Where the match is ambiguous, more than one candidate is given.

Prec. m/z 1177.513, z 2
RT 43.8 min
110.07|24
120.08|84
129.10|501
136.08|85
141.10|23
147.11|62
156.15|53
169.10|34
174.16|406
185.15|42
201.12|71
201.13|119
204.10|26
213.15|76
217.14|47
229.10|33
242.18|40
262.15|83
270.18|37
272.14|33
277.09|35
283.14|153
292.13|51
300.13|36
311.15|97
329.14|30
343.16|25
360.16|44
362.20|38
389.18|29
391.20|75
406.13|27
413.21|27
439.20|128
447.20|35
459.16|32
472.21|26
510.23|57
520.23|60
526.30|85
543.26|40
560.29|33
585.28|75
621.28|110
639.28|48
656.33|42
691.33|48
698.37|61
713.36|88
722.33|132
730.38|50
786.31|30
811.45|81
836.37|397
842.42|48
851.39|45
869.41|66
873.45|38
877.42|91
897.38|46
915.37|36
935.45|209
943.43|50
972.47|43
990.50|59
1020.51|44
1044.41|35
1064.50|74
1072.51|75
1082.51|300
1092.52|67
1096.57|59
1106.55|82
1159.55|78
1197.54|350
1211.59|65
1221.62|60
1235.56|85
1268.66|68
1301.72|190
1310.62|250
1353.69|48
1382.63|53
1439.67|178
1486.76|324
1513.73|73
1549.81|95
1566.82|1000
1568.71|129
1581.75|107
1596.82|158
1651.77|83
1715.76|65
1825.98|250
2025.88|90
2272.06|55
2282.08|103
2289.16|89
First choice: FYQAEM(ox)EELDFVNTTEESR
Chance of being right: 0.99
Mods: oxidation on M6; Neutral mass: 2353.011 Da
Labelled peaks:
mz,ion
836.37,y7
1197.54,y10
1082.51,y9
1310.62,y11
935.45,y8
1439.67,y12
283.14,a2
722.33,y6
1568.71,y13
439.20,b3
621.28,y5
2025.88,y17-H2O
136.08,imm(Y)
120.08,imm(F)
262.15,y2
391.20,y3
1064.50,y9-H2O
1715.76,y14
520.23,y4
510.23,b4
639.28,b5
915.37,b7
1044.41,b8
786.31,b6
329.14,int. QAE
406.13,int. EM(ox)E

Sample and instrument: Digestion: trypsin.